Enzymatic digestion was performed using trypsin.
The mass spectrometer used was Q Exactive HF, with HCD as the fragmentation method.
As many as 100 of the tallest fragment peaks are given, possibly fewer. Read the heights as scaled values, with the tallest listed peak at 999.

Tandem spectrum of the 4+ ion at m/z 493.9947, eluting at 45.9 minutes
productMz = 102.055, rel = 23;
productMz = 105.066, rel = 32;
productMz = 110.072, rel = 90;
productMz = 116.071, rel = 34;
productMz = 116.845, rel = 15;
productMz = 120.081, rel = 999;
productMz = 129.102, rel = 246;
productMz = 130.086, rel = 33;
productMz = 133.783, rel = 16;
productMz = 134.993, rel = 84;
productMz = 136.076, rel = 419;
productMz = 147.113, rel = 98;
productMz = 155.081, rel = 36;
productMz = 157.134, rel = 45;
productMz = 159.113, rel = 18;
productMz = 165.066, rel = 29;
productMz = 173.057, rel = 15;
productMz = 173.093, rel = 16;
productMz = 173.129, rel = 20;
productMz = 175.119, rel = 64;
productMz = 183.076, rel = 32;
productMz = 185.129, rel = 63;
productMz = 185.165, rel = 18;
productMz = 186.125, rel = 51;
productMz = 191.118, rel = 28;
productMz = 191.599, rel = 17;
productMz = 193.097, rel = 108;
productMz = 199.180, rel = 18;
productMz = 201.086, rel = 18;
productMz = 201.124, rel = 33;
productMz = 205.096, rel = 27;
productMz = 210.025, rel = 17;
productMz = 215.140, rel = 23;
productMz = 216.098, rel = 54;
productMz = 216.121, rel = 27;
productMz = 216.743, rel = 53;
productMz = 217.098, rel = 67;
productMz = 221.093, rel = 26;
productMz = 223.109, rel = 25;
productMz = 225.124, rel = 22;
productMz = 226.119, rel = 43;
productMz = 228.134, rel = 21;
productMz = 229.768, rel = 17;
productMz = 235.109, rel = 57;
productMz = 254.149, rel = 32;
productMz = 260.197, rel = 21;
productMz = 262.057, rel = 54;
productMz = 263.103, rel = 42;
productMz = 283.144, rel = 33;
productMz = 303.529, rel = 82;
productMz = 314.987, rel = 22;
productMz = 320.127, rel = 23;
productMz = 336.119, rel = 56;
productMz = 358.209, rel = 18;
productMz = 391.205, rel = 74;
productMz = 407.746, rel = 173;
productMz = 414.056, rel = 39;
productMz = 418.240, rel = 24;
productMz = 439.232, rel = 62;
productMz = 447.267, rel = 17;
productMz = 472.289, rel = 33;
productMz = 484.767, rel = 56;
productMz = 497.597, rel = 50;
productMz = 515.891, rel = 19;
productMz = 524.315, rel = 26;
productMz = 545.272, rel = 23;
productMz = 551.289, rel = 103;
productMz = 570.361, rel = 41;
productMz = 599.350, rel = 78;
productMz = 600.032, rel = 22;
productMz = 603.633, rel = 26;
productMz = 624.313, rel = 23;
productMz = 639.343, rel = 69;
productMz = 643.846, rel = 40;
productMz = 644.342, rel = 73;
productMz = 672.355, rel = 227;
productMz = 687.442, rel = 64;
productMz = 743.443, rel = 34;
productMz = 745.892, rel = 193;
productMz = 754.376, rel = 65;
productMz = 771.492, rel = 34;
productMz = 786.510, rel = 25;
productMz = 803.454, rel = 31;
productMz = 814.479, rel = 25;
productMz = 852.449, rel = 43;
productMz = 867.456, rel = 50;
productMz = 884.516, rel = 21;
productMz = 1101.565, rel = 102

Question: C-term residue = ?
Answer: Arginine (R).

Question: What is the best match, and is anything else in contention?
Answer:
1. FDGYFGGKPHLDSITYR 0.99

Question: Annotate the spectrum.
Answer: 120.081 [immonium F], 136.076 [immonium Y], 672.355 [y12^2], 745.892 [y13^2], 193.097 [int. GY-CO], 551.289 [y9^2], 1101.565 [y9], 110.072 [immonium H], 639.343 [y5], 754.376 [y6], 175.119 [y1], 439.232 [y3], 235.109 [a2], 336.119 [int. DGY], 186.125 [int. GK], 867.456 [y7], 497.597 [y13^3], 263.103 [b2], 643.846 [y11^2], 201.124 [int. SI], 205.096 [int. FG], 221.093 [int. GY], 320.127 [b3], 215.140 [int. IT], 173.129 [int. SI-CO], 173.057 [int. DG]

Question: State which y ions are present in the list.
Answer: y1, y3, y5, y6, y7, y9, y11, y12 and y13.